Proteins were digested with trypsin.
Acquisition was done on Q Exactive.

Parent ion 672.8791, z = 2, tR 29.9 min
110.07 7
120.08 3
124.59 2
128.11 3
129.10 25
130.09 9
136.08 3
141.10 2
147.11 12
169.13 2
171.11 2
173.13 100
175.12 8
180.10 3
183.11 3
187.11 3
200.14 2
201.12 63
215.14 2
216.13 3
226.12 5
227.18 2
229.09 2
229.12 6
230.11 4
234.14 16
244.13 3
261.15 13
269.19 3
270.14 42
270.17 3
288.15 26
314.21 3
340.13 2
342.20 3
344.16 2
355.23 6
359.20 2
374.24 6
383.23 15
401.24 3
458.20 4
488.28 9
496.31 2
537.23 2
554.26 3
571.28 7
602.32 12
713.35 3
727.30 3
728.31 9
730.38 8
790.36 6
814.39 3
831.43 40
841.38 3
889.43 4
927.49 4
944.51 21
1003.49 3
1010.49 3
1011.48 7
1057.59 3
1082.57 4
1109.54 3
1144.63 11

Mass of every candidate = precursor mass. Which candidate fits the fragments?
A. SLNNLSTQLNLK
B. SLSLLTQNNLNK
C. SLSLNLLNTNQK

The peptide is SLSLLTQNNLNK (B).

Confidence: 99%
Assignments:
147.11: y1
261.15: y2
374.24: y3
488.28: y4
602.32: y5
730.38: y6
831.43: y7
944.51: y8
1057.59: y9
1144.63: y10
201.12: b2
288.15: b3
401.24: b4
129.10: y1-H2O
130.09: y1-NH3
244.13: y2-NH3
713.35: y6-NH3
814.39: y7-NH3
927.49: y8-NH3
183.11: b2-H2O
270.14: b3-H2O
383.23: b4-H2O
496.31: b5-H2O
173.13: a2
215.14: int. LT
227.18: int. LL
229.09: int. NN
230.11: int. TQ
314.21: int. LSL
344.16: int. TQN
458.20: int. TQNN